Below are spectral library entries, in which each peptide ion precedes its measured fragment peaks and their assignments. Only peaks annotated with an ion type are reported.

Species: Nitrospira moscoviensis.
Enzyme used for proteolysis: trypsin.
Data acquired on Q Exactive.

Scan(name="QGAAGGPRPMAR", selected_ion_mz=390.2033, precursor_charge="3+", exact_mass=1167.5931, peak_list=[(84.045, 23, "immonium Q-17"), (101.071, 14, "a1"), (112.087, 14, "immonium R-17"), (158.092, 19, "a2"), (168.076, 16, "b2-18"), (175.118, 85, "y1"), (212.102, 12, "internal GGP"), (355.689, 14, "y6-17^2+"), (384.200, 60, "prec-18^3+"), (392.714, 16, "y7^2+"), (412.711, 11, "y8-17^2+"), (421.225, 100, "y8^2+"), (456.742, 55, "y9^2+"), (474.247, 38, "y4"), (492.262, 26, "y10^2+"), (520.775, 18, "y11^2+")])
Conf.: 99%